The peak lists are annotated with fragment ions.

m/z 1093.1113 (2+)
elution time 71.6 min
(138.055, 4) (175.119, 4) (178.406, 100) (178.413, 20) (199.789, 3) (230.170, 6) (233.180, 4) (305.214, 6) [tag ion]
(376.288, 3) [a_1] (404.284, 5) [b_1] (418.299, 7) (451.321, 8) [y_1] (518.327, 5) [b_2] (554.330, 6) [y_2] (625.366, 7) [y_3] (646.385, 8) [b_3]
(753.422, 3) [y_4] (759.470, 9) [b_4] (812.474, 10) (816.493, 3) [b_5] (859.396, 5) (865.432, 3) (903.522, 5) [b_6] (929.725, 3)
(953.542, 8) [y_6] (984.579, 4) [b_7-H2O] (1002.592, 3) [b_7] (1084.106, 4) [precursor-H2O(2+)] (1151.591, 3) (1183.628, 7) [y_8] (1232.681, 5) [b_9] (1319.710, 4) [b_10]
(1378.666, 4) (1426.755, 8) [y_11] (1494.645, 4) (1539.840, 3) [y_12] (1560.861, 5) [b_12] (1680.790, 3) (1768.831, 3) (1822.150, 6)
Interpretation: [TMTpro]-VNQIGSVTESIQACK[TMTpro] [weak, 50%] or [TMTpro]-VNQIGSVTESLQACK[TMTpro] [weak, 50%]
Mass alone cannot separate the I and L versions.
Neutral mass: 2184.208 Da

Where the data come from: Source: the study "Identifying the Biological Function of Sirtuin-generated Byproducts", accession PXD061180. Material from Homo sapiens was analysed. Digestion enzyme: trypsin. Acquisition details: instrument Orbitrap Fusion Lumos, fragmentation HCD.